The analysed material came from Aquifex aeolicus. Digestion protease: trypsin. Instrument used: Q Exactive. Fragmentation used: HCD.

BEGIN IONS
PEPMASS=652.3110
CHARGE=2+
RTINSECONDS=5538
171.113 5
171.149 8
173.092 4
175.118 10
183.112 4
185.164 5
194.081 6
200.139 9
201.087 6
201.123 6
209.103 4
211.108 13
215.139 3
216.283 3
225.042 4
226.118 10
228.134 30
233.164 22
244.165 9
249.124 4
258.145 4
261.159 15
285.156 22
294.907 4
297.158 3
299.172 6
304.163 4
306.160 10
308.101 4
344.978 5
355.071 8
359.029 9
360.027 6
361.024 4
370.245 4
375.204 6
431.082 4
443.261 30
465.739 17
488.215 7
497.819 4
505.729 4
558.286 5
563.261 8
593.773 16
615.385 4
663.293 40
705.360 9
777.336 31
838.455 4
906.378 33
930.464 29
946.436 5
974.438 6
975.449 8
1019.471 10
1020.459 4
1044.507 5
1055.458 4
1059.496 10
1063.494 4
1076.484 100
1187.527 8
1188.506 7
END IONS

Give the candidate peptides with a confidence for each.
{"VQGLENPMEMR": 0.99}

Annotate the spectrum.
171.113 is int(GL) | 175.118 is y1 | 200.139 is a2 | 211.108 is b2-NH3 | 228.134 is b2 | 285.156 is b3 | 299.172 is int(QGL) | 306.160 is y2 | 593.773 is y10-H2O++ | 663.293 is y5 | 777.336 is y6 | 906.378 is y7 | 1019.471 is y8 | 1076.484 is y9 | 1187.527 is y10-NH3

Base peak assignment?
The ion y9 accounts for m/z 1076.484: the last 9 residues (GLENPMEMR), charge 1+.